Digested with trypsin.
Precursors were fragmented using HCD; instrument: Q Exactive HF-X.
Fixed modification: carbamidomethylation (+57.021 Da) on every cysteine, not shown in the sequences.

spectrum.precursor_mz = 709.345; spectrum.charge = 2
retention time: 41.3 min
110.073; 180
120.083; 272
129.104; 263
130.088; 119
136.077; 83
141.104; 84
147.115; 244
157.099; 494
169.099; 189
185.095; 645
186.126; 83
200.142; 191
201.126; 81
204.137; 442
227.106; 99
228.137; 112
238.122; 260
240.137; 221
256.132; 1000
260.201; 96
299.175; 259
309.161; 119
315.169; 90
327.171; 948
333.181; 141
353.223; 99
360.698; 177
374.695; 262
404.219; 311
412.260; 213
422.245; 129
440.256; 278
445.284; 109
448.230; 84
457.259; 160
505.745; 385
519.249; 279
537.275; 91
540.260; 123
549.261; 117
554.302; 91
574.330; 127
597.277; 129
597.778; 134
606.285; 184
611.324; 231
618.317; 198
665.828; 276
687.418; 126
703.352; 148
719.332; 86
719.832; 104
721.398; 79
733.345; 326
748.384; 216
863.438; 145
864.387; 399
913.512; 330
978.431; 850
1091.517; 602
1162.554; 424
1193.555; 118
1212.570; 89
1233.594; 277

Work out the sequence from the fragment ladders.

Taking the precursor at m/z 709.345 with its charge of 2+, we get a neutral mass of 1416.675 Da.

The y series goes from the C-terminus, and its starting value is water plus a proton (19.018):
y1 147.115: +128.097 = K
y2 204.137: +57.022 = G
y3 333.181: +129.044 = E
y4 404.219: +71.038 = A
y5 519.249: +115.030 = D
y6 618.317: +99.068 = V
y7 733.345: +115.028 = D
y8 864.387: +131.042 = M
y9 978.431: +114.044 = N
y10 1091.517: +113.086 = L/I
y11 1162.554: +71.037 = A
y12 1233.594: +71.040 = A
From the last y ion to the intact peptide (MH+): 184.09 = perhaps P + S (order unknown)

Beginning at a proton (1.007), read the b ions from the N-terminus:
b2 185.095: +184.088 = perhaps P + S (order unknown)
b3 256.132: +71.037 = A
b4 327.171: +71.039 = A
b5 440.256: +113.085 = L/I
b6 554.302: +114.046 = N

The steps fix [184.088]AALNMDVDAEGK, where a mass stands for residues that they leave open. L stands for leucine or isoleucine, which have the same mass.

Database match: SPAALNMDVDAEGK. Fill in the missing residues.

184.088: SP, 184.085 by calculation
Total: 1416.655 Da calculated, 1416.675 Da from the precursor.

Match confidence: 0.99
Labelled peaks: 129.104 y1-18 | 130.088 y1-17 | 141.104 internal PA-28 | 147.115 y1 | 157.099 a2 | 169.099 internal PA | 185.095 b2 | 186.126 y2-18 | 204.137 y2 | 228.137 a3 | 238.122 b3-18 | 240.137 internal PAA | 256.132 b3 | 299.175 a4 | 309.161 b4-18 | 315.169 y3-18 | 327.171 b4 | 333.181 y3 | 353.223 internal PAAL | 404.219 y4 | 412.260 a5 | 422.245 b5-18 | 440.256 b5 | 519.249 y5 | 537.275 b6-17 | 554.302 b6 | 618.317 y6 | 665.828 y13^2 | 733.345 y7 | 864.387 y8 | 978.431 y9 | 1091.517 y10 | 1162.554 y11 | 1233.594 y12
Apparently also in the isolation window: RPIEDHFDSNPELEANLK/3 at m/z 708.69, with 260.201 y2 | 445.284 y4 | 574.330 y5 | 611.324 b5 | 748.384 b6 | 913.512 y8